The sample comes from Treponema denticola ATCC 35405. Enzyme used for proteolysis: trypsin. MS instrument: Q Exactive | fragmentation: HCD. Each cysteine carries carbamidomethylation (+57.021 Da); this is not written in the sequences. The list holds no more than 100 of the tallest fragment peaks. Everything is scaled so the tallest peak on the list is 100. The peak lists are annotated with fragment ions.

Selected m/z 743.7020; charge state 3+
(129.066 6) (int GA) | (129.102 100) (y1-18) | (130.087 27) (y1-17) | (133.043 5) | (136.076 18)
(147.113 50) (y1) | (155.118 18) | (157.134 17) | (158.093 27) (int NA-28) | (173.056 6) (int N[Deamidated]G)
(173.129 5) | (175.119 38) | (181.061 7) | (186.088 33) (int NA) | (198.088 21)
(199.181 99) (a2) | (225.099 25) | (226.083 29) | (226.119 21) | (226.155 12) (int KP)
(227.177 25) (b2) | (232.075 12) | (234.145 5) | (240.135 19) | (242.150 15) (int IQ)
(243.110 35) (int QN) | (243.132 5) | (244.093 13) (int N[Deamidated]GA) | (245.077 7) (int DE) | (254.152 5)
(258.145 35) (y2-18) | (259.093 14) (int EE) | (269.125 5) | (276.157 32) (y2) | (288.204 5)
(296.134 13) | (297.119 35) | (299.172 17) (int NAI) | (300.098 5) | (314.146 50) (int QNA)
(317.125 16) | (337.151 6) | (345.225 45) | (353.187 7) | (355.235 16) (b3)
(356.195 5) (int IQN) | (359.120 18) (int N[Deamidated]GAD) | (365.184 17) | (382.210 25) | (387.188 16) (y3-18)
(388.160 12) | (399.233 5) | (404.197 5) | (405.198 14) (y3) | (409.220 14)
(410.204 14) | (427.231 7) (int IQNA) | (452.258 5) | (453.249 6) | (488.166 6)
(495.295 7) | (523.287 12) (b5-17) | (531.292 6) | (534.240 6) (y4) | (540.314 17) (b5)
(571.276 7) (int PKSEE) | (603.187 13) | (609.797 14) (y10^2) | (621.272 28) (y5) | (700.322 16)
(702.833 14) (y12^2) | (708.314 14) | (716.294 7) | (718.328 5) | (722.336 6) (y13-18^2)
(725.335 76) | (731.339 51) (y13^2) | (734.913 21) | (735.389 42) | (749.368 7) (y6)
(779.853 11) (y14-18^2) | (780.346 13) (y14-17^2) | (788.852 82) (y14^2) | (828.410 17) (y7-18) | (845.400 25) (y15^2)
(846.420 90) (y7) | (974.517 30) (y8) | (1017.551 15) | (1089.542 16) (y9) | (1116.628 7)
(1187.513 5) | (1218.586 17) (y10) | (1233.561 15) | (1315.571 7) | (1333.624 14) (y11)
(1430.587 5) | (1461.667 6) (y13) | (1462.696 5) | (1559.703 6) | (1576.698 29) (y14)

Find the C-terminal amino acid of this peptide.
The residue is lysine (K).

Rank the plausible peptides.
{"LIQNAIN[Deamidated]GADEDKPKSEEEK": "99%"}

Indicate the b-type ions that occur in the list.
b2, b3 and b5.

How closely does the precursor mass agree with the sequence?
The calculated m/z is 743.7009, so the error is +1.5 ppm.